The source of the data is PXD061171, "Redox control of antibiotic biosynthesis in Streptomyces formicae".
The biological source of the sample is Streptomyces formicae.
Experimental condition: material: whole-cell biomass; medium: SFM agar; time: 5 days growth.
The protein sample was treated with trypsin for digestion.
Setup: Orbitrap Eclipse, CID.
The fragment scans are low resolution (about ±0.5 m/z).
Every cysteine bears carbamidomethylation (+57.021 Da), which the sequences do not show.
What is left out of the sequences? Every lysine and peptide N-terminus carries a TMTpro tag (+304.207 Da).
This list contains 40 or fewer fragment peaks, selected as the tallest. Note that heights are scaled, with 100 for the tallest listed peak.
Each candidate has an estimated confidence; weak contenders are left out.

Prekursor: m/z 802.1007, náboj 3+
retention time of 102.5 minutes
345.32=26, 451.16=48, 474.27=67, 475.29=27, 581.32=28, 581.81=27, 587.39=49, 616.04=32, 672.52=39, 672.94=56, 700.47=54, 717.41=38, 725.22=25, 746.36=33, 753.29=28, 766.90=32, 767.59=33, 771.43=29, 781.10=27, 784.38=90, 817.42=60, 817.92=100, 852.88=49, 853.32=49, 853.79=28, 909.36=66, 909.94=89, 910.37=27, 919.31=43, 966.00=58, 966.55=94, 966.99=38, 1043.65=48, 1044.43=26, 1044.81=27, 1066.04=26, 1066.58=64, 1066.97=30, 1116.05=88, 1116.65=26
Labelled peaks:
y3	345.32
y4	474.27
y4 isotope	475.29
b8++	581.32
y5	587.39
b10-H2O++	672.52
y6	700.47
b11++	725.22
y7	771.43
b13++	817.42
b14++	852.88
b15++	909.94
b16++	966.00
y10	1043.65
b18++	1066.04
b19++	1116.05
Best match: SPEDSVLESLSNAALLEAVR
Reliability: 90%
Mods: only the fixed ones | Molecular formula: C97[13C]7H175N25[15N]2O37 | Calculated monoisotopic mass: 2403.2818 Da | Precursor error: -0.6 ppm | Cleavages seen: 10 of 19 | Neutral mass: 2403.280 Da | Order not fixed by the main ion series: S1-E8, S9-L10, N12-A13